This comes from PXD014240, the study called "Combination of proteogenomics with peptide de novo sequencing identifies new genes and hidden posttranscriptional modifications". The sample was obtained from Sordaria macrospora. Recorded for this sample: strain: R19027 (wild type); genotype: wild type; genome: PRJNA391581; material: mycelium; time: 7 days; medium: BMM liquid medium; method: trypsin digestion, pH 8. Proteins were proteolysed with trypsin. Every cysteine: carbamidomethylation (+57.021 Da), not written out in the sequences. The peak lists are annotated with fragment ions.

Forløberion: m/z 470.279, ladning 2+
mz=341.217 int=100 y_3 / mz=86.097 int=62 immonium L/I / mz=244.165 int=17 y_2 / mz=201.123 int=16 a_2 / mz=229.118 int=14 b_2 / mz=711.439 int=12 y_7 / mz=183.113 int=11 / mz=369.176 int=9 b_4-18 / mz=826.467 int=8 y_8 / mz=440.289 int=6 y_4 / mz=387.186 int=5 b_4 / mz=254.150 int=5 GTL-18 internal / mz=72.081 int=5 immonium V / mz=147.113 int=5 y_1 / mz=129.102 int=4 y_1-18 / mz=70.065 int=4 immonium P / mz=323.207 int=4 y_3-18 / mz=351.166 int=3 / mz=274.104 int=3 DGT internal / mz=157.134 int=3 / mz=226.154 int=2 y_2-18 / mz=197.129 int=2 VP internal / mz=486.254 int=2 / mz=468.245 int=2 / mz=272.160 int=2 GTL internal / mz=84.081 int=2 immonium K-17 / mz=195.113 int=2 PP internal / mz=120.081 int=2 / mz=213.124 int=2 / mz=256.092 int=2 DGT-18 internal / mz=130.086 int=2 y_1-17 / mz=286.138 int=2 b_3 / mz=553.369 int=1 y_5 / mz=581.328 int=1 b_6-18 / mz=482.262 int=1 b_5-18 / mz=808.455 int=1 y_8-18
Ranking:
#1 LDGTLVPPK, high
Modifications: none
Theoretical neutral mass: 938.5437 Da
Share of listed intensity explained: 92%
Cleavages seen: 8 of 8
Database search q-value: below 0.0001
Source protein: RRM domain-containing protein (SMACR_04840, A0A8S8ZRJ9)
Residues: 110-118
Protein's organism: Sordaria macrospora
Measured neutral mass: 938.543 Da